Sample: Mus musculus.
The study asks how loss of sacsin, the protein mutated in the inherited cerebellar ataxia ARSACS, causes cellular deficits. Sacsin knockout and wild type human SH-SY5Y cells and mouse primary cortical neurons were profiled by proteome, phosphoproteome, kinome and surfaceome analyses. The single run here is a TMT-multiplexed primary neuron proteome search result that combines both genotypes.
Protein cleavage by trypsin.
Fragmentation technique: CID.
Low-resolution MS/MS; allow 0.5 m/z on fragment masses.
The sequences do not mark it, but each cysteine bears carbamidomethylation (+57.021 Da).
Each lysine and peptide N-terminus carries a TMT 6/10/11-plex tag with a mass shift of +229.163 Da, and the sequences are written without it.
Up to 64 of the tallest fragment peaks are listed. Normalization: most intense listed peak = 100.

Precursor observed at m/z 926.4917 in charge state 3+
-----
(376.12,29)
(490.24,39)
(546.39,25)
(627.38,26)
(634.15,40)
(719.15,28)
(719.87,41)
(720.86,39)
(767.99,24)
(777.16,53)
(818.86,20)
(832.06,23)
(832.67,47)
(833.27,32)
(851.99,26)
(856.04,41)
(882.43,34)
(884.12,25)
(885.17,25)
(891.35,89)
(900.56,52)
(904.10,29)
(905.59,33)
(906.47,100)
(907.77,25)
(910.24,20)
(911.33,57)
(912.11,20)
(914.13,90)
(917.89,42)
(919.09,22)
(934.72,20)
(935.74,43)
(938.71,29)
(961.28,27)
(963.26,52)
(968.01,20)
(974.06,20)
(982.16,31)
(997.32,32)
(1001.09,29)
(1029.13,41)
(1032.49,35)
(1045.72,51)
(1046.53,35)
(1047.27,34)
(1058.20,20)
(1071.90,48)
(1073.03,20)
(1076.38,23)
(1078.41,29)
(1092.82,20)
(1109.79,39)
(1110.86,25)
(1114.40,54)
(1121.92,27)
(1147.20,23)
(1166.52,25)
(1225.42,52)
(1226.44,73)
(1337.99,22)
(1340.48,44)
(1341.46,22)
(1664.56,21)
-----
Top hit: AQGLGDIIDIDPLIDDYSGSGGK
Conf.: 90%
Modifications: only the fixed ones
Chemical formula: C116[13C]8H199N27[15N]2O42
Calculated monoisotopic mass: 2776.4536 Da
Share of listed intensity explained: 28%
Cleavages seen: 8 of 22
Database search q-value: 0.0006
Species: Mus musculus
Order not shown by the fragments: A1-I8, D11-I14, D15-Y17, G19-S20
Annotated peaks: y1 at 376.12, y3 at 490.24, y5 at 634.15, y9 at 1114.40, y13^2 at 777.16, y14^2 at 833.27, y15^2 at 891.35, b8 at 997.32, b10 at 1225.42, b14^2 at 832.67, b17^2 at 1029.13, y12^2 or b12^2 at 719.15, y7 or b7 at 884.12, y21-NH3^2 or y21-H2O^2 at 1166.52, y11 or b11 at 1340.48